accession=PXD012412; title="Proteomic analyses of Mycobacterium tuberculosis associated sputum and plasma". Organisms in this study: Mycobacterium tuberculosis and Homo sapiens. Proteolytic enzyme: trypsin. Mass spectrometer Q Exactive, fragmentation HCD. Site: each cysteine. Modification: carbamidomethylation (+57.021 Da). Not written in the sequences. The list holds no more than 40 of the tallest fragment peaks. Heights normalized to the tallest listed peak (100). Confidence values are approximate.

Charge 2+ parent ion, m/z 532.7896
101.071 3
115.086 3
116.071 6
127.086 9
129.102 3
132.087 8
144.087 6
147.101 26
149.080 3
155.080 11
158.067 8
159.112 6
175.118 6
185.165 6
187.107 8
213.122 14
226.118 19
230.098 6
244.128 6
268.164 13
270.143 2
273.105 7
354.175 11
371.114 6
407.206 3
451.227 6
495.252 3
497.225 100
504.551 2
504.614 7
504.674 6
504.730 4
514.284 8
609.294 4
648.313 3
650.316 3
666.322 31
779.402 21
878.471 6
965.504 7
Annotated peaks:
y1: 175.118
y3: 407.206
y5: 609.294
y6: 666.322
y7: 779.402
y8: 878.471
y9: 965.504
b2: 187.107
y6-H2O: 648.313
b3-H2O: 268.164
a2: 159.112
Call: VSVLGTTTMR (firm)
Modifications: none
Matched intensity: 26%
Bonds covered: 7 of 9
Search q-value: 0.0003
Source protein: Mucin-5B (MUC5B, Q9HC84)
Residues the ladder does not order: T8-M9